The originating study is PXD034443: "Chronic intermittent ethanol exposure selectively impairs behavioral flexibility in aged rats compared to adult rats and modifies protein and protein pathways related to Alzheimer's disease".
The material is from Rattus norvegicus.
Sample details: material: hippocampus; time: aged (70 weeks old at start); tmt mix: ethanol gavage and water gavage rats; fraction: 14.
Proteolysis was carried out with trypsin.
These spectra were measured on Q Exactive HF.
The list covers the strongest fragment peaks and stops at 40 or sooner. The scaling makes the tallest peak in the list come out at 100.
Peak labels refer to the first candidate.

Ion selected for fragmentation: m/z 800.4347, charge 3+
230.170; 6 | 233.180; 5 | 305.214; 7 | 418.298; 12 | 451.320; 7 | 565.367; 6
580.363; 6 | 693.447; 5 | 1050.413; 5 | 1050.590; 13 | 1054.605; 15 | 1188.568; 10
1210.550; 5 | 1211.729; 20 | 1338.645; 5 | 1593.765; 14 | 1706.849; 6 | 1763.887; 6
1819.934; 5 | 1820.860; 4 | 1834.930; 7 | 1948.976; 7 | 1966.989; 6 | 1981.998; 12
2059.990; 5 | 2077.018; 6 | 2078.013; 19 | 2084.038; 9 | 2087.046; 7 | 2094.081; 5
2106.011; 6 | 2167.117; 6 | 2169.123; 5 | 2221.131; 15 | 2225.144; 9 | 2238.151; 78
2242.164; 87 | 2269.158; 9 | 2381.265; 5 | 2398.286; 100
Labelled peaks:
451.320 y1 +K[TMTpro]
580.363 y2 +E
693.447 y3 +L
1763.887 y12
1834.930 y13 +A
1981.998 y14 +F
418.298 b1 +[TMTpro]-L
565.367 b2 +F
1210.550 b7
1593.765 b11
1706.849 b12 +L
1819.934 b13 +L
1948.976 b14 +E
305.214 tag ion
Ranked matches:
1. [TMTpro]-LFAC[Carbamidomethyl]YNDGVINLLEK[TMTpro] with a sodium ion in place of a proton (+21.982 Da) (unlocalised)	fairly high
Protein match: Clathrin coat assembly protein AP180 (Snap91, Q05140)
Residues: 207-221